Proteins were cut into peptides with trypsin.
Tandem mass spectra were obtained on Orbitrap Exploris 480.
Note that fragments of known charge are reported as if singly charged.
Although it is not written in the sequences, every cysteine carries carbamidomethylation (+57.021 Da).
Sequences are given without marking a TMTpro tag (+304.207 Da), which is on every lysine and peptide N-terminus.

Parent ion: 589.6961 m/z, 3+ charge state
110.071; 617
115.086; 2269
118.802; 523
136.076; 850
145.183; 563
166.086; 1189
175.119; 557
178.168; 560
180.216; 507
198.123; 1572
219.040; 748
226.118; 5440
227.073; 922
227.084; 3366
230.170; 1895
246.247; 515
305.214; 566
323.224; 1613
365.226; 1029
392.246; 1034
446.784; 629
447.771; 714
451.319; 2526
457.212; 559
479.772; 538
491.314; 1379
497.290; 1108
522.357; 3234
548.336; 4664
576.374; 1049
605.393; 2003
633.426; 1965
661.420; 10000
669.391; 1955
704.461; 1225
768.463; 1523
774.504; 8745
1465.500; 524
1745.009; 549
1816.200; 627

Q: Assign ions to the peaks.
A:
PQ-CO internal 198.123
PQ internal 226.118
whole tag 305.214
b1 392.246
y1 451.319
b2 491.314
y6++ 497.290
y2 522.357
b3 548.336
y3-CH4SO 605.393
a4 633.426
b4 661.420
y3 669.391
y4-CH4SO 704.461
y4 768.463
b5 774.504

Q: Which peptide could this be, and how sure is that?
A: SVGLLPQVM(ox)AK [0.99]